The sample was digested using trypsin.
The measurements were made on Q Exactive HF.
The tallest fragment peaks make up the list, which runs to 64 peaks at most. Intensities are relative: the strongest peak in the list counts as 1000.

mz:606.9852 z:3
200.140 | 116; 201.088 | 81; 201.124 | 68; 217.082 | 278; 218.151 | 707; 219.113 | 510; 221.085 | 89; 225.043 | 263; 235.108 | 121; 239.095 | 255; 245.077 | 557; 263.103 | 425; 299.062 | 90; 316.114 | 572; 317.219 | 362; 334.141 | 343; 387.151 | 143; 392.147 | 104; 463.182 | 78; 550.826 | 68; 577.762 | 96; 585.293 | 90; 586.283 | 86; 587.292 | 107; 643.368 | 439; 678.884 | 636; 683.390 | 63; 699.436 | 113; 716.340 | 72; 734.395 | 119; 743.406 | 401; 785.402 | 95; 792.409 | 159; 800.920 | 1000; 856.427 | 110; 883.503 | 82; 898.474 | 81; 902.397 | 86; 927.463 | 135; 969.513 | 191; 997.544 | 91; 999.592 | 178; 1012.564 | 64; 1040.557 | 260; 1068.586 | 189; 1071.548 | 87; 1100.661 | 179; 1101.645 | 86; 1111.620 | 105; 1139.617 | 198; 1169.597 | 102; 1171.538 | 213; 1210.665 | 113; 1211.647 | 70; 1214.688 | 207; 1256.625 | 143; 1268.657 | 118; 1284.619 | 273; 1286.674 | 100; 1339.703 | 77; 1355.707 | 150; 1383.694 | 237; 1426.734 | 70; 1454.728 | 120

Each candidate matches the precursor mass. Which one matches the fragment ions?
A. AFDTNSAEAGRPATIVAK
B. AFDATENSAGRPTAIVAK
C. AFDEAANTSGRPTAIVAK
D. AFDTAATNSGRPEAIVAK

C fits best. b and y ion matches: 7 for A, 7 for B, 13 for C and 6 for D.

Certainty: 0.99
Fragment annotation:
218.151	y2 +AK
317.219	y3 +V
699.436	y7
999.592	y10 +SGR
550.826	y11(2+) +T
1214.688	y12 +N
643.368	y13(2+) +A
678.884	y14(2+) +A
743.406	y15(2+) +E
800.920	y16(2+) +D
219.113	b2 +AF
334.141	b3 +D
463.182	b4 +E
200.140	y2-H2O
201.124	y2-NH3
734.395	y15-H2O(2+)
201.088	int EA
217.082	int DE-CO
235.108	int FD-CO
245.077	int DE
263.103	int FD
316.114	int DEA
387.151	int DEAA
392.147	int FDE